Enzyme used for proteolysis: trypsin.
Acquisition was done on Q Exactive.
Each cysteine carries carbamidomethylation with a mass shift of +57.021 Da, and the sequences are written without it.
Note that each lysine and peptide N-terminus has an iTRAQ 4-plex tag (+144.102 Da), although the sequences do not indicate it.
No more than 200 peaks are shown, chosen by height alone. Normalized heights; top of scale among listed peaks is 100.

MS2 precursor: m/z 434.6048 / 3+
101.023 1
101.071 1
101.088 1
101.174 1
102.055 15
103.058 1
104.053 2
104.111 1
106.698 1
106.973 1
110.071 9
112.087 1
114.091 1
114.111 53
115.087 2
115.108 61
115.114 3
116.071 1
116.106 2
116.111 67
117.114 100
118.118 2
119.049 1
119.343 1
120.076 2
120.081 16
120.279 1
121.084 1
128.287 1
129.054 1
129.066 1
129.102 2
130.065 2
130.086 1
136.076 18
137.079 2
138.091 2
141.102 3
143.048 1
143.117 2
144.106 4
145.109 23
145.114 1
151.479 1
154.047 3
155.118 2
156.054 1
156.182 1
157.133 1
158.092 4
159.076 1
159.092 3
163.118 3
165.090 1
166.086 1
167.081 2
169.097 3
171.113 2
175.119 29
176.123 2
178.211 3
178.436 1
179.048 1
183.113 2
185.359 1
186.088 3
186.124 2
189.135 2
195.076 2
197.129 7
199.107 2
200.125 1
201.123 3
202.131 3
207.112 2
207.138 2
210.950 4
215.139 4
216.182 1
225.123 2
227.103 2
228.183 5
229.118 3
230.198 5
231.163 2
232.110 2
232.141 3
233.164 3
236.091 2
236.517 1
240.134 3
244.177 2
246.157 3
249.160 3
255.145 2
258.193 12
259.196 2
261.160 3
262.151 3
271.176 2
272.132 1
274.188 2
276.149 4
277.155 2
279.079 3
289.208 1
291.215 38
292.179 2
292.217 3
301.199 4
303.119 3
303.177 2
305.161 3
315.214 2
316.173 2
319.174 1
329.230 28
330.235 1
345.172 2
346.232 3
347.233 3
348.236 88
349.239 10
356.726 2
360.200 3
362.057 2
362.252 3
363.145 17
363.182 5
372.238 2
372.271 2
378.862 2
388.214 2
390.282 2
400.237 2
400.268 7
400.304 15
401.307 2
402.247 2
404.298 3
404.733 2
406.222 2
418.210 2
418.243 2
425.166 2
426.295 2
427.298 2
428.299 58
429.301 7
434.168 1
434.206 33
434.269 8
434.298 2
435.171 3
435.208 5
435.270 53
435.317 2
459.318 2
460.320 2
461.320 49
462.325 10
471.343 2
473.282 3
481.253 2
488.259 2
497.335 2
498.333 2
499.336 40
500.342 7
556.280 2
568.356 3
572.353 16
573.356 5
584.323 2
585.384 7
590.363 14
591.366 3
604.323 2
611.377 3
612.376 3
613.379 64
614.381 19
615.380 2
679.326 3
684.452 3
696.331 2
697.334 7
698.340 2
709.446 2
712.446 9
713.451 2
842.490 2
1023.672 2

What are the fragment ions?
  291.22 y1 +K
  348.24 y2 +G
  461.32 y3 +L
  231.16 y3²⁺
  590.36 y4 +E
  258.19 b1 +L
  329.23 b2 +A
  428.30 b3 +V
  499.34 b4 +A
  613.38 b5 +N
  712.45 b6 +V
  274.19 y1-NH3
  572.35 y4-H2O
  230.20 a1
  400.30 a3
  471.34 a4
  585.38 a5
  684.45 a6
  143.12 AV-CO internal
  158.09 AN-CO internal
  171.11 AV internal
  186.09 AN internal
  201.12 VE-CO internal
  229.12 VE internal
  102.06 immonium E
  145.11 tag ion
  114.11 tag reporter
  115.11 tag reporter
  115.11 tag reporter
  116.11 tag reporter
  116.11 tag reporter
  117.11 tag reporter
  103.06 immonium E isotope
  118.12 tag reporter isotope
  259.20 b1 isotope
  292.22 y1 isotope
  330.24 b2 isotope
  349.24 y2 isotope
  401.31 a3 isotope
  429.30 b3 isotope
  462.33 y3 isotope
  500.34 b4 isotope
  573.36 y4-H2O isotope
  591.37 y4 isotope
  614.38 b5 isotope
  615.38 b5 2nd isotope
  713.45 b6 isotope

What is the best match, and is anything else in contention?
* LAVANVELGK 99%

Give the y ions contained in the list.
y1, y2, y3 and y4.

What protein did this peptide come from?
Dynein axonemal heavy chain 8 (Dnah8, Q91XQ0), residues 3542 to 3551.

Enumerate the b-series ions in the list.
b1, b2, b3, b4, b5 and b6.